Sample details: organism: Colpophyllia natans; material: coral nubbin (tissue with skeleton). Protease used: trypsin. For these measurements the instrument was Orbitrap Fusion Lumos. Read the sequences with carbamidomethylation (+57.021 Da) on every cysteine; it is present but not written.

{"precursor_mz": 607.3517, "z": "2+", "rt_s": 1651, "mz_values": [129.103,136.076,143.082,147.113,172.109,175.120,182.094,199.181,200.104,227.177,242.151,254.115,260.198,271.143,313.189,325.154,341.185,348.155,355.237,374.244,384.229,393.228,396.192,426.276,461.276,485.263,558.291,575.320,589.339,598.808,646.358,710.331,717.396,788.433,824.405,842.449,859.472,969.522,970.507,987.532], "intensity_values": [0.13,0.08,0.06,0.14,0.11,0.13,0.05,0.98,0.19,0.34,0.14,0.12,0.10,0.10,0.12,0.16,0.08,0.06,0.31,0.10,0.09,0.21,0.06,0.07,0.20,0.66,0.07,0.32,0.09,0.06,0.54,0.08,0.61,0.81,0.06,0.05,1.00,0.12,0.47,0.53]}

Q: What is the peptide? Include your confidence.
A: LIQAAAANSNLK - confident, 99%

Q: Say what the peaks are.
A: 129.103: y1-H2O, 143.082: int(AA), 147.113: y1, 172.109: int(QA-CO), 199.181: a2, 200.104: int(QA), 227.177: b2, 242.151: int(IQ), 260.198: y2, 271.143: int(QAA), 313.189: int(IQA), 355.237: b3, 374.244: y3, 384.229: int(IQAA), 426.276: b4, 461.276: y4, 485.263: y10-H2O^2, 558.291: y5-NH3, 575.320: y5, 646.358: y6, 717.396: y7, 788.433: y8, 842.449: y9-NH3, 859.472: y9, 969.522: y10-H2O, 970.507: y10-NH3, 987.532: y10

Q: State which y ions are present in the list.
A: y1, y2, y3, y4, y5, y6, y7, y8, y9 and y10.

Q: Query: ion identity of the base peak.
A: m/z: 859.472 | Ion: y9 | Description: the last 9 residues (AAAANSNLK), charge 1+

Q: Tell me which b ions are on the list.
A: b2, b3 and b4.